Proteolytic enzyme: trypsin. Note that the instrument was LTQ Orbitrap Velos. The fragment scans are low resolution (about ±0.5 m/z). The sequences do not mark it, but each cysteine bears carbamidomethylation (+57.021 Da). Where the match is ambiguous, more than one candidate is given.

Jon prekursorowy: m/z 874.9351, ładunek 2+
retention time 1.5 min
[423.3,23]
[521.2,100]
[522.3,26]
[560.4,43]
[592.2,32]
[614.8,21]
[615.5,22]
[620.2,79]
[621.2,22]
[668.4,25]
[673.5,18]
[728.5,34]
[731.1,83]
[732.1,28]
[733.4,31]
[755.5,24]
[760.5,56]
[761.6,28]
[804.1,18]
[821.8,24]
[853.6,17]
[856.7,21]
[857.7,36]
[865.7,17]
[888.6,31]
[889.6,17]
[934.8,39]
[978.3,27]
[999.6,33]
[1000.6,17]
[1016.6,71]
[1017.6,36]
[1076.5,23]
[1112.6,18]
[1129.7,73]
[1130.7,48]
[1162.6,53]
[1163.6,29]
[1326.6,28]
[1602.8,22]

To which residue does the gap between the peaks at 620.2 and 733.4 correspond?
Observed 113.2, residue mass 113.1, matched to leucine or isoleucine (L/I).

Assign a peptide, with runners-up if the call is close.
[Gln->pyro-Glu]-QMYDVLQQSIHYLK
Posterior probability: 99%

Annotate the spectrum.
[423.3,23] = y(3)
[521.2,100] = b(4)
[522.3,26] = b(4) 13C
[560.4,43] = y(4)
[592.2,32] = ?
[614.8,21] = y(10)^2+
[615.5,22] = ?
[620.2,79] = b(5)
[621.2,22] = b(5) 13C
[668.4,25] = ?
[673.5,18] = y(5)
[728.5,34] = ?
[731.1,83] = ?
[732.1,28] = ?
[733.4,31] = b(6)
[755.5,24] = ?
[760.5,56] = y(6)
[761.6,28] = y(6) 13C
[804.1,18] = ?
[821.8,24] = ?
[853.6,17] = ?
[856.7,21] = ?
[857.7,36] = ?
[865.7,17] = ?
[888.6,31] = y(7)
[889.6,17] = y(7) 13C
[934.8,39] = ?
[978.3,27] = ?
[999.6,33] = y(8)-17
[1000.6,17] = y(8)-17 13C
[1016.6,71] = y(8)
[1017.6,36] = y(8) 13C
[1076.5,23] = b(9)
[1112.6,18] = y(9)-17
[1129.7,73] = y(9)
[1130.7,48] = y(9) 13C
[1162.6,53] = ?
[1163.6,29] = ?
[1326.6,28] = b(11)
[1602.8,22] = b(13)

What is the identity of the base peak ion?
At m/z 521.2 the ion is b(4), which denotes the first 4 residues (QMYD), charge 1+.